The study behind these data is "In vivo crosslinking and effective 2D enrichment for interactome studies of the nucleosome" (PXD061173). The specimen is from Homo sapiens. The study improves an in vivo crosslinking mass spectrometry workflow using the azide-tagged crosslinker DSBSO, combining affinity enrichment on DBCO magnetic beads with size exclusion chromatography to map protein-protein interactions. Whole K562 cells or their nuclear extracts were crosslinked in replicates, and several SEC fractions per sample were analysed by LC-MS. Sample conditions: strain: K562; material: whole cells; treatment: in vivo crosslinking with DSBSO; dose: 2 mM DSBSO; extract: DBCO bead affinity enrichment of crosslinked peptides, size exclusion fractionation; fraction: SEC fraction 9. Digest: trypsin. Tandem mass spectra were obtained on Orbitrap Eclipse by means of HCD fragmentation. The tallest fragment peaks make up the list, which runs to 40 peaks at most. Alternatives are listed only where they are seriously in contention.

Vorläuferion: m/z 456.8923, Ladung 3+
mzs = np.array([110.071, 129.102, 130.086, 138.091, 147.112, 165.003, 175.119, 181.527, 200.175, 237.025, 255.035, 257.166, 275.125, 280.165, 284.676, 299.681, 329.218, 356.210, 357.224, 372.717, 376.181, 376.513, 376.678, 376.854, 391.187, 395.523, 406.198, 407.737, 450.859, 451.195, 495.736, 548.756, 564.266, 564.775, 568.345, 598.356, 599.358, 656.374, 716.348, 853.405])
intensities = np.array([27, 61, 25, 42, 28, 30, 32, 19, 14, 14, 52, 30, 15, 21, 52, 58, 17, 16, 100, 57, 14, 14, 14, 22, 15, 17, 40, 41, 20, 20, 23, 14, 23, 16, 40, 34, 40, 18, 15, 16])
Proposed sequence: LQHHHFHQER, probability 90%
PTMs: none; Molecular formula: C60H85N23O15; Precursor error: -3.3 ppm; Cleavages seen: 5 of 9; From protein: GRB2-related adapter protein 2 (GRAP2, O75791); Location: 223-232; Taxon: Homo sapiens; Stretches of unproven order: L1-Q2, F6-E9
Peaks accounted for:
110.071 → immonium H
175.119 → y1
376.513 → y8+++
495.736 → y7++
564.266 → y8++
716.348 → y5
853.405 → y6